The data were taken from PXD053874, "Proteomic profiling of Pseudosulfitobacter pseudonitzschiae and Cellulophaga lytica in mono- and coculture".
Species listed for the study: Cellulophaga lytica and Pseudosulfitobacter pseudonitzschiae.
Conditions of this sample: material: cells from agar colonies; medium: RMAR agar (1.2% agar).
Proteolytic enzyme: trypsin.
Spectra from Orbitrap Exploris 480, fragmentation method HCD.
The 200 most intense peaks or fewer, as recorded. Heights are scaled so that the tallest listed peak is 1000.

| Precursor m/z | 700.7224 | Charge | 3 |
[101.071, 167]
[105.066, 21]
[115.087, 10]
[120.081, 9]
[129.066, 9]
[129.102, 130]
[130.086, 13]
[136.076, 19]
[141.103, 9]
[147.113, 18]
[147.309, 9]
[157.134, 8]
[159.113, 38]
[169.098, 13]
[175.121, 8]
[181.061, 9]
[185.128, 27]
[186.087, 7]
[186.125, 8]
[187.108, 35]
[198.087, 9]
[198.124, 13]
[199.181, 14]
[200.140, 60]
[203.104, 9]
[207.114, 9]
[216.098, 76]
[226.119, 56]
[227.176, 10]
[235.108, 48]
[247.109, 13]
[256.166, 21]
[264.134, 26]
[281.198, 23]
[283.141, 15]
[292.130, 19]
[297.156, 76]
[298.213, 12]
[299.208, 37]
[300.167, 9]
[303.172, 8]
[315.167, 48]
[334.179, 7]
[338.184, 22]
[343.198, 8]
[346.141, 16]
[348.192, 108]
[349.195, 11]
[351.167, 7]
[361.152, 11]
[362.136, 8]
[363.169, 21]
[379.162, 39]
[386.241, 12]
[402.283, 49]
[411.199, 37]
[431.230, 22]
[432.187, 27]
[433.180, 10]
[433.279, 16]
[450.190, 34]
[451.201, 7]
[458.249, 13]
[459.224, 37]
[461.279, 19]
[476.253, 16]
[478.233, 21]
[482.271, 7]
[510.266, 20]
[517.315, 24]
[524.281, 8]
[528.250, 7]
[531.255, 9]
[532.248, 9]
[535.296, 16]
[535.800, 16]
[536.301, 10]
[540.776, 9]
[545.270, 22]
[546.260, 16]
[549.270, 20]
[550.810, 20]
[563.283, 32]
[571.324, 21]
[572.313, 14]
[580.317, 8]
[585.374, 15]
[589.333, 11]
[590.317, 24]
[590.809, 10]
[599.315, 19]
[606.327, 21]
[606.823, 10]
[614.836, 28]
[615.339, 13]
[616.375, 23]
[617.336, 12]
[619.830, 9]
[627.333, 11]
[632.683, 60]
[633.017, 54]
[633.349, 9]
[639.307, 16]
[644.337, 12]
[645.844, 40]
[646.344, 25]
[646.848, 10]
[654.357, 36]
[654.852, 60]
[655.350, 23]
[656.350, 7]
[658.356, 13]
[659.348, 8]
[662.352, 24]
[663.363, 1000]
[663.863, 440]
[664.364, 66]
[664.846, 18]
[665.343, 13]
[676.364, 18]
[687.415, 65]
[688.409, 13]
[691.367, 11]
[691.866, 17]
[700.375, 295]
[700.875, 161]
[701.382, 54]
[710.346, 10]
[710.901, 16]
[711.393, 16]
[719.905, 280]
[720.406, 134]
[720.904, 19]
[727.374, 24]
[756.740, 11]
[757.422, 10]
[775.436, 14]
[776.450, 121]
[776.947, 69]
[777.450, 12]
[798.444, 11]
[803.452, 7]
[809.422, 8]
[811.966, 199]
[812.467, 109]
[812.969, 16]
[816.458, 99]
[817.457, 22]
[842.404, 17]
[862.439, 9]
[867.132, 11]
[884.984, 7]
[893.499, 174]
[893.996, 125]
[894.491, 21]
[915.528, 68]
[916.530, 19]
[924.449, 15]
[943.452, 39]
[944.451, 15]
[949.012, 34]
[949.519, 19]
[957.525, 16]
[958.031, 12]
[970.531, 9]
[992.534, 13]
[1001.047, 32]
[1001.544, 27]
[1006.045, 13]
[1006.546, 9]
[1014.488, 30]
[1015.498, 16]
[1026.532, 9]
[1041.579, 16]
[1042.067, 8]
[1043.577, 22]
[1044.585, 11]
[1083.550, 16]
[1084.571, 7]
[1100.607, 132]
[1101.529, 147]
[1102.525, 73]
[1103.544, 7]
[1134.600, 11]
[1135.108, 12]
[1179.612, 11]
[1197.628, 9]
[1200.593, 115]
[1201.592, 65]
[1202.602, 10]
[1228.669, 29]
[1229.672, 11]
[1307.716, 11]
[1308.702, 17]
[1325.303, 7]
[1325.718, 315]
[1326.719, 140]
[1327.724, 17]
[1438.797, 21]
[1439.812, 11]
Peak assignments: imm Q 101.071 | y1-H2O 129.102 | y1-NH3 130.086 | imm Y 136.076 | y1 147.113 | internal AL-CO 157.134 | a2 159.113 | b2-H2O 169.098 | internal AL 185.128 | internal QG 186.087 | b2 187.108 | internal SQ-H2O 198.087 | internal PQ-CO 198.124 | internal LL-CO 199.181 | internal YA-CO 207.114 | internal SQ 216.098 | internal PQ 226.119 | internal LL 227.176 | internal YA 235.108 | internal QY-CO 264.134 | internal PQG 283.141 | internal QY 292.130 | b3-H2O 297.156 | internal ALL 298.213 | b3 315.167 | internal YAL 348.192 | internal YAL isotope 349.195 | internal SQY-H2O 361.152 | internal QYA 363.169 | internal SQY 379.162 | y3 402.283 | internal PQGQ 411.199 | internal YALL 461.279 | internal QYAL 476.253 | b4 478.233 | internal PQGQV 510.266 | y4 517.315 | b5-H2O 531.255 | b5 549.270 | y10 2+ 550.810 | y11-NH3 2+ 606.327 | y11-NH3 2+ isotope 606.823 | y11 2+ 614.836 | y11 2+ isotope 615.339 | y5 616.375 | internal PQGQVE 639.307 | b6-H2O 644.337 | y12-H2O 2+ 654.357 | y12-NH3 2+ 654.852 | y12-NH3 2+ isotope 655.350 | b6 662.352 | y12 2+ 663.363 | y12 2+ isotope 663.863 | y12 2+ 2nd isotope 664.364 | y6 687.415 | y13-H2O 2+ 710.901 | y13-NH3 2+ 711.393 | y13 2+ 719.905 | y13 2+ isotope 720.406 | y13 2+ 2nd isotope 720.904 | b7-H2O 757.422 | b7 775.436 | y14 2+ 776.450 | y14 2+ isotope 776.947 | y14 2+ 2nd isotope 777.450 | y7-H2O 798.444 | y15-NH3 2+ 803.452 | y15 2+ 811.966 | y15 2+ isotope 812.467 | y15 2+ 2nd isotope 812.969 | y7 816.458 | y7 isotope 817.457 | y16-NH3 2+ 884.984 | y16 2+ 893.499 | y16 2+ isotope 893.996 | y16 2+ 2nd isotope 894.491 | y8 915.528 | y8 isotope 916.530 | y17-NH3 2+ 949.012 | y17-NH3 2+ isotope 949.519 | y17 2+ 957.525 | y17 2+ isotope 958.031 | y18-NH3 2+ 992.534 | y18 2+ 1001.047 | y18 2+ isotope 1001.544 | y9 1043.577 | y9 isotope 1044.585 | y10 1100.607 | y11 1228.669 | y11 isotope 1229.672 | y12-H2O 1307.716 | y12-NH3 1308.702 | y12 1325.718 | y12 isotope 1326.719 | y12 2nd isotope 1327.724 | y13 1438.797 | y13 isotope 1439.812
Likeliest peptide: VSQYALLPQGQVEAVDRVK [99%]
PTMs: none
Chemical formula: C93H154N26O29
Bond coverage: 17 of 18
Protein's organism: Cellulophaga lytica